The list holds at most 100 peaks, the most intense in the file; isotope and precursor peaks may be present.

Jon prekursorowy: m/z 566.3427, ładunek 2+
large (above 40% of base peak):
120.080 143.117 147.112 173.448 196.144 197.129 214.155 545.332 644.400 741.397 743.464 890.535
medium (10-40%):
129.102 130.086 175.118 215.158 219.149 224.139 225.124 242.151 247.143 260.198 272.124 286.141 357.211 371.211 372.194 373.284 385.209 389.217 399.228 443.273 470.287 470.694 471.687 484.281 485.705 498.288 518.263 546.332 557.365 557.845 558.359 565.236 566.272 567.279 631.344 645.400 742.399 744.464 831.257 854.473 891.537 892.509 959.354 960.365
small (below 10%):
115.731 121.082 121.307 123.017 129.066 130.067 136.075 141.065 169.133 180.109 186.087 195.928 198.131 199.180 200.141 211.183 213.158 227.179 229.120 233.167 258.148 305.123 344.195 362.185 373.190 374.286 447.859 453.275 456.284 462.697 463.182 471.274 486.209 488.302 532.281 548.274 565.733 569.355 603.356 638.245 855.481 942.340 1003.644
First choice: QLFVVGDLIK
Confidence: high
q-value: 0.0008
Protein match: Large ribosomal subunit protein uL4 (rplD, Q8RIF6)
Annotation: {"120.080": "imm F", "121.082": "imm F isotope", "129.102": "y1-H2O", "130.086": "y1-NH3", "147.112": "y1", "214.155": "a2", "215.158": "a2 isotope", "219.149": "internal FV-CO", "224.139": "b2-H2O", "225.124": "b2-NH3", "229.120": "internal DL", "242.151": "b2", "247.143": "internal FV", "260.198": "y2", "272.124": "internal VGD", "286.141": "internal GDL", "371.211": "b3-H2O", "372.194": "b3-NH3", "373.284": "y3", "374.286": "y3 isotope", "385.209": "internal VGDL", "389.217": "b3", "471.274": "y4-NH3", "488.302": "y4", "545.332": "y5", "546.332": "y5 isotope", "569.355": "b5-H2O", "644.400": "y6", "645.400": "y6 isotope", "741.397": "b7-H2O", "742.399": "b7-H2O isotope", "743.464": "y7", "744.464": "y7 isotope", "854.473": "b8-H2O", "855.481": "b8-H2O isotope", "890.535": "y8", "891.537": "y8 isotope"}

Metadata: Organism of origin: Fusobacterium nucleatum subsp. nucleatum ATCC 23726. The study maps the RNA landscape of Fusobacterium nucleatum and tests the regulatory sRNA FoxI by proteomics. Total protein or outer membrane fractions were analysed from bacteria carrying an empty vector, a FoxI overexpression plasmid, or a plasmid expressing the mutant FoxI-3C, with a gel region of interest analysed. The sample: strain: ATCC 23726. Digested with trypsin. Peptides were fragmented with HCD and the spectra were recorded on Orbitrap Fusion.